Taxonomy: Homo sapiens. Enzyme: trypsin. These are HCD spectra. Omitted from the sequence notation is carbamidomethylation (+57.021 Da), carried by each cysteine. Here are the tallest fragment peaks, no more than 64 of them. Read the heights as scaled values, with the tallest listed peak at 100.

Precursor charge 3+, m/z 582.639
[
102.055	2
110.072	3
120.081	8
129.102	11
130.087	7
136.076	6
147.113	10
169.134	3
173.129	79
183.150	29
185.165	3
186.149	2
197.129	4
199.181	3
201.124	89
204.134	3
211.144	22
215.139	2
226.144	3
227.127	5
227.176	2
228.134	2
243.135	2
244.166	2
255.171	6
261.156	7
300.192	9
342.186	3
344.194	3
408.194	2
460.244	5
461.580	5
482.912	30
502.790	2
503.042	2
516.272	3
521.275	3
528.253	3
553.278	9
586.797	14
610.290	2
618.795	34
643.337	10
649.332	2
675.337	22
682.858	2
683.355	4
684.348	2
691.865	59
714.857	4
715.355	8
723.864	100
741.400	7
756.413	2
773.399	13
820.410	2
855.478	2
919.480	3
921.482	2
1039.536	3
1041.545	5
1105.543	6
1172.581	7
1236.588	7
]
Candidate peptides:
  SLVPLMGEVRQQM[+15.9949]GGK | 99%
Modified residues: oxidation on M13 | Molecular formula: C73H128N22O23S2 | Calculated mass: 1744.8964 Da | Bonds covered: 11 of 15 | Protein match: Guanidino acid hydrolase, mitochondrial (AGMAT, Q9BSE5) | Protein positions: 254-269 | Protein's organism: Homo sapiens | Precursor neutral mass: 1744.895 Da | Order not fixed by the main ion series: S1-L2, G7-E8, R10-Q12
Fragment matches: 102.055 -> imm. E, 129.102 -> y1-H2O+, 130.087 -> y1-NH3+, 147.113 -> y1+, 169.134 -> internal VP-CO, 173.129 -> a2+, 183.150 -> internal PL-CO, 197.129 -> internal VP, 201.124 -> b2+, 204.134 -> y2+, 211.144 -> internal PL, 261.156 -> y3+, 300.192 -> b3+, 342.186 -> internal PLM, 344.194 -> y4-CH4SO+, 408.194 -> y4+, 460.244 -> y8++, 482.912 -> y13+++, 521.275 -> y10-CH4SO++, 528.253 -> internal PLMGE, 553.278 -> y10++, 586.797 -> y11-CH4SO++, 618.795 -> y11++, 643.337 -> y12-CH4SO++, 675.337 -> y12++, 691.865 -> y13-CH4SO++, 714.857 -> y13-H2O++, 715.355 -> y13-NH3++, 723.864 -> y13++, 741.400 -> y14-CH4SO++, 756.413 -> y7-CH4SO+, 773.399 -> y14++, 820.410 -> y7+, 855.478 -> y8-CH4SO+, 919.480 -> y8+, 1041.545 -> y10-CH4SO+, 1105.543 -> y10+, 1172.581 -> y11-CH4SO+, 1236.588 -> y11+